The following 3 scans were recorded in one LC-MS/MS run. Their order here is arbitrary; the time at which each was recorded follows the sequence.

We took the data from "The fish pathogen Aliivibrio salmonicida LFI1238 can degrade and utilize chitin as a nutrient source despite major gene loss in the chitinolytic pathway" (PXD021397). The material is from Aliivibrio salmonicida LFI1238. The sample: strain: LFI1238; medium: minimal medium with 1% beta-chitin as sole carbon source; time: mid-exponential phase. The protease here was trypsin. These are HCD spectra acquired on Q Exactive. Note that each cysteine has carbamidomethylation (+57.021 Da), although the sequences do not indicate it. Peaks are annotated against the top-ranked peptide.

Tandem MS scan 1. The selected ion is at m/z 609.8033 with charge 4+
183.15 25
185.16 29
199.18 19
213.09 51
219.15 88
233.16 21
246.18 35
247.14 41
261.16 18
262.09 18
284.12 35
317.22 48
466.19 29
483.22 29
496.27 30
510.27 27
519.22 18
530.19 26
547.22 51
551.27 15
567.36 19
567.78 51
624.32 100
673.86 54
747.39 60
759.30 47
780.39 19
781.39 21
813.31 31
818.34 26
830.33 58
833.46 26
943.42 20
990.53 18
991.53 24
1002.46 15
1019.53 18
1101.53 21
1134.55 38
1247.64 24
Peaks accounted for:
- y2 +VK, 246.18
- y3 +A, 317.22
- y5 +HI, 567.36
- y7 +HE, 833.46
- y9 +AD, 1019.53
- y9^2, 510.27
- y10 +D, 1134.55
- y10^2, 567.78
- y11 +I, 1247.64
- y11^2, 624.32
- y12^2 +V, 673.86
- y13^2 +F, 747.39
- b2 +NM[+15.9949], 262.09
- b5 +N[+0.9840]GL, 547.22
- b7 +PD, 759.30
- b8 +A, 830.33
- b9 +L, 943.42
- b5-CH4SO, 483.22
- b5-NH3, 530.19
- b8-NH3, 813.31
- a5, 519.22
- int PD, 213.09
- int FV-CO, 219.15
- int LF-CO, 233.16
- int FV, 247.14
- int LF, 261.16
- int PDA, 284.12
Potential peptides:
#1 NM[+15.9949]N[+0.9840]GLPDALFVIDADHEHIAVK: 95%
RT: 43.6 min

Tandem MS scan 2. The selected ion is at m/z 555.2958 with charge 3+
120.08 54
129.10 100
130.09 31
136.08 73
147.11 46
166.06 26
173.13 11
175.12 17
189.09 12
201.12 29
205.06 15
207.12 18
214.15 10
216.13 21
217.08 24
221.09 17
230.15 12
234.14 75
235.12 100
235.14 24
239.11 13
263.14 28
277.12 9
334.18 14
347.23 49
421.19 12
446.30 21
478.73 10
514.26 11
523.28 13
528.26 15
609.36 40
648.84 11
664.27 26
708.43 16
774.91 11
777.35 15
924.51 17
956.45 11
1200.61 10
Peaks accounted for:
- y1 +K, 147.11
- y2 +S, 234.14
- y3 +L, 347.23
- y4 +V, 446.30
- y5 +Y, 609.36
- y6 +V, 708.43
- y8 +SE, 924.51
- y10 +FE, 1200.61
- b2 +PH, 235.12
- b8, 956.45
- b8^2, 478.73
- b9^2 +V, 528.26
- y1-H2O, 129.10
- y1-NH3, 130.09
- y2-H2O, 216.13
- y13-H2O^2, 774.91
- a2, 207.12
- int LS-CO, 173.13
- int ES-CO, 189.09
- int LS, 201.12
- int ES, 217.08
- int TK, 230.15
- int VY-CO, 235.14
- int HT, 239.11
- int VY, 263.14
- int FE, 277.12
- F immonium, 120.08
- Y immonium, 136.08
Potential peptides:
#1 PHTKFESEVYVLSK: 99%
RT: 21.0 min

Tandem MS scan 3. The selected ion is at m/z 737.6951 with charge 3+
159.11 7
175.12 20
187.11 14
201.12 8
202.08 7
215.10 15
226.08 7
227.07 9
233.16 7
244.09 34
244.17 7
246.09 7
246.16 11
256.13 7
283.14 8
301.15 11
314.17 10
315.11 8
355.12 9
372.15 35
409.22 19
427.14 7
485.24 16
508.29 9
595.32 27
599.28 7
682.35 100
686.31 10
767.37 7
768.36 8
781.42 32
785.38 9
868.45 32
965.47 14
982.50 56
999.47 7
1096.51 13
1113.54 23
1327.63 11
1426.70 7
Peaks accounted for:
- y1 +R, 175.12
- y2 +A, 246.16
- y3 +Y, 409.22
- y4 +V, 508.29
- y5 +S, 595.32
- y6 +S, 682.35
- y7 +V, 781.42
- y8 +S, 868.45
- y9 +N, 982.50
- y10 +M, 1113.54
- y12 +DV, 1327.63
- y13 +V, 1426.70
- b2 +DQ, 244.09
- b3 +Q, 372.15
- b4 +L, 485.24
- b5 +N, 599.28
- b6 +S, 686.31
- b7 +V, 785.38
- b9 +VD, 999.47
- y9-NH3, 965.47
- y10-NH3, 1096.51
- b2-H2O, 226.08
- b2-NH3, 227.07
- b3-NH3, 355.12
- b7-H2O, 767.37
- b7-NH3, 768.36
- int SV-CO, 159.11
- int SV, 187.11
- int NS, 202.08
- int VD, 215.10
- int MN, 246.09
- int NSV-H2O, 283.14
- int NSV, 301.15
- int VVD, 314.17
Potential peptides:
#1 DQQLNSVVDVMNSVSSVYAR: 99%
RT: 58.1 min